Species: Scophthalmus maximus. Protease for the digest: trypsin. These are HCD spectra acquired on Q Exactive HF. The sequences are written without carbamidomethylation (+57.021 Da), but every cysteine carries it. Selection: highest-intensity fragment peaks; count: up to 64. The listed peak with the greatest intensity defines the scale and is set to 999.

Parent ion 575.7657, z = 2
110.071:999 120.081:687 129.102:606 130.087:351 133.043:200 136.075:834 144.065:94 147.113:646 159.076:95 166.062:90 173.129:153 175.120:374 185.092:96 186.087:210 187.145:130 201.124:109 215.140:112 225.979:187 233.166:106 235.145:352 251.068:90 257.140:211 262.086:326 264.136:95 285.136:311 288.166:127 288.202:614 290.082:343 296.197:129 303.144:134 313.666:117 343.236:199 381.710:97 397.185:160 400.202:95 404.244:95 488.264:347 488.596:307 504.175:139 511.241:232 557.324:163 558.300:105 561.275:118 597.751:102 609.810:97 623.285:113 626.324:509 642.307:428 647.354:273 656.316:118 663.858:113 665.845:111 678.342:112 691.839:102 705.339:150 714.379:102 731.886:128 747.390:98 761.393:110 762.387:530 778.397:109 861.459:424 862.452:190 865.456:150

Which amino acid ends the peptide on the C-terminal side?
Arginine, i.e. R.

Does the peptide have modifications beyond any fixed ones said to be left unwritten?
No, there is none to report.

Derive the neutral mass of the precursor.
1149.517 Da, calculated as (m/z − 1.00728) × 2.

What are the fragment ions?
- a1+, 133.043
- y1+, 175.120
- a2+, 262.086
- y2+, 288.202
- b2+, 290.082
- b4+, 504.175
- y5+, 647.354
- y6+, 762.387
- y7+, 861.459

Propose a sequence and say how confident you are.
1) CEVDMLDIR [0.99]